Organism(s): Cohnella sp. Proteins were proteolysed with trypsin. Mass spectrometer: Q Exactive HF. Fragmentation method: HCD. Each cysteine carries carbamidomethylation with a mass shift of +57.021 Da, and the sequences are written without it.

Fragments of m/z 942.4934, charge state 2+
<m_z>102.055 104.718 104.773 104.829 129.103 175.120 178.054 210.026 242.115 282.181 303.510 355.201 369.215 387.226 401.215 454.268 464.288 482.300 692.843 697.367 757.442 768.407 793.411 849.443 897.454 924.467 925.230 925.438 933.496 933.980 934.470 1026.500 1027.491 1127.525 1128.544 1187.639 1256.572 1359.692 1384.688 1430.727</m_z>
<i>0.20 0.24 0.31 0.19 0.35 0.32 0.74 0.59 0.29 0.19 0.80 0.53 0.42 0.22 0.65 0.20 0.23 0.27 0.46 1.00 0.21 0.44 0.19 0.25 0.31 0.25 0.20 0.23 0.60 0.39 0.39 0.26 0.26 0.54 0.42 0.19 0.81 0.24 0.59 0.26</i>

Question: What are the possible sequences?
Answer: VSLSIKETEEAPAQPER
Probability: 99%

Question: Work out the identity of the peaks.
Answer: imm(E) 102.06 | y1 175.12 | b3-H2O 282.18 | b4-H2O 369.22 | b4 387.23 | y3 401.22 | b5-H2O 482.30 | y12++ 692.84 | y6 697.37 | b7 757.44 | y7 768.41 | y15++ 849.44 | y8 897.45 | precursor-H2O++ 933.50 | precursor-NH3++ 933.98 | y9 1026.50 | y10 1127.53 | b11 1187.64 | y11 1256.57 | y12 1384.69